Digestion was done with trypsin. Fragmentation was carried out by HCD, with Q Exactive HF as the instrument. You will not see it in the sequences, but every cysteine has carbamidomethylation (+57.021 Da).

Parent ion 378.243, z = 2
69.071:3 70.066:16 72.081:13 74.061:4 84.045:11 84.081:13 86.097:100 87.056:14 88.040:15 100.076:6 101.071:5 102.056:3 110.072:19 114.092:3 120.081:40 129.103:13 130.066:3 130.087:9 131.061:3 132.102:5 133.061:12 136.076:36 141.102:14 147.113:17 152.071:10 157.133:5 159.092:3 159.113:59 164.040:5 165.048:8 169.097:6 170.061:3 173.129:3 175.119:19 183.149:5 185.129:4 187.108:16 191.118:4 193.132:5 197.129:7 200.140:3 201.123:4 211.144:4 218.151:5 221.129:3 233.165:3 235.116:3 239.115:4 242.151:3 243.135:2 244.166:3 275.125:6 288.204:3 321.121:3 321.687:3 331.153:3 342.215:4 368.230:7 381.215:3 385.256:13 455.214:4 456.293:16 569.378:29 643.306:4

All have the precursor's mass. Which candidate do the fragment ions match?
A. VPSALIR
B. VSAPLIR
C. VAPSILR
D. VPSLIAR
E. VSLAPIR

Chosen: E (VSLAPIR). Matched b and y ions stand at 3 for A, 4 for B, 2 for C, 2 for D and 6 for E.

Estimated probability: 98%
What each peak is: imm(P) (70.07), imm(V) (72.08), imm(L/I) (86.10), LA-CO internal (157.13), a2 (159.11), b2-H2O (169.10), SL-CO internal (173.13), y1 (175.12), PI-CO internal (183.15), LA internal (185.13), b2 (187.11), SL internal (201.12), PI internal (211.14), y2 (288.20), y3-NH3 (368.23), y3 (385.26), y4 (456.29), y5 (569.38)